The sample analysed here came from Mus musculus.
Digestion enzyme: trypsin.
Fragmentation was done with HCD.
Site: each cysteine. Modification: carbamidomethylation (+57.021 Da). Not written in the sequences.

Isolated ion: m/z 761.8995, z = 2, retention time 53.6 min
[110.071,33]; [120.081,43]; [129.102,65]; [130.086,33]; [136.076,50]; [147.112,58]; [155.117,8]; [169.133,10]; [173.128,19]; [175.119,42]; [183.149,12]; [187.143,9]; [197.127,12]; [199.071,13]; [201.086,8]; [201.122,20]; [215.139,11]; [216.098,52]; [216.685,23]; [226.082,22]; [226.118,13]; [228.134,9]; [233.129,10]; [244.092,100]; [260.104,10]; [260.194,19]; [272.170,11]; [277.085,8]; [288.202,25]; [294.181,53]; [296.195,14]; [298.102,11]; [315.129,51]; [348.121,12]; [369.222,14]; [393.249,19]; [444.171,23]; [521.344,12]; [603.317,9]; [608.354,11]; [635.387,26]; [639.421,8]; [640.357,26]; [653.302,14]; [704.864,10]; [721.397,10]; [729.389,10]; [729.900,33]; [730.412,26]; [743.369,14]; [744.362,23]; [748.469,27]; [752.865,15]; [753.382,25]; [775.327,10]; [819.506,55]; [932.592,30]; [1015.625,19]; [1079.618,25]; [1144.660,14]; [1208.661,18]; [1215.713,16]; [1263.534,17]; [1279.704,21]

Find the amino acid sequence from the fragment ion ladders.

For the precursor at m/z 761.8995 in charge state 2+, the neutral mass is 1521.784 Da.

The y ions, taken from the C-terminus, build up from water plus a proton (19.018):
y1 147.112: +128.094 = K
y2 294.181: +147.069 = F
y3 393.249: +99.068 = V
y4 521.344: +128.095 = K
y5 635.387: +114.043 = N
y6 748.469: +113.082 = L/I
y7 819.506: +71.037 = A
y8 932.592: +113.086 = L/I
y9 1079.618: +147.026 = M(+15.99)
y10 1208.661: +129.043 = E
y11 1279.704: +71.043 = A
Step from the last y ion to MH+: 243.09 = a gap that may be D + Q, or E + N, or G + W (this step gives no order)

b series read N-terminus first; origin at a proton (1.007):
b2 244.092: +243.085 = a gap that may be D + Q, or E + N, or G + W (this step gives no order)
b3 315.129: +71.037 = A
b4 444.171: +129.042 = E
b(n) 775.327: +331.156 = a stretch of undetermined residues

Putting the steps together: <243.085>AEM[+15.9949]LALNKVFK. This is not a full sequence. Mass does not tell L from I, so L stands for either.

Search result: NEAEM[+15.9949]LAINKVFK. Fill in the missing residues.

NE weighs 243.086, for the gap of 243.085.
Whole peptide: calculated 1521.786 Da, measured 1521.784.

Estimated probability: 0.99
Ion assignments:
120.081,F immonium
129.102,y1-H2O
130.086,y1-NH3
147.112,y1
201.086,internal EA
216.098,a2
226.082,b2-H2O
228.134,internal IN
244.092,b2
277.085,internal EM[+15.9949]
294.181,y2
298.102,b3-NH3
315.129,b3
348.121,internal AEM[+15.9949]
393.249,y3
444.171,b4
521.344,y4
608.354,y11-CH4SO++
635.387,y5
640.357,y11++
729.900,precursor-CH4SO++
748.469,y6
753.382,precursor-NH3++
775.327,b7
819.506,y7
932.592,y8
1015.625,y9-CH4SO
1079.618,y9
1208.661,y10
1215.713,y11-CH4SO
1279.704,y11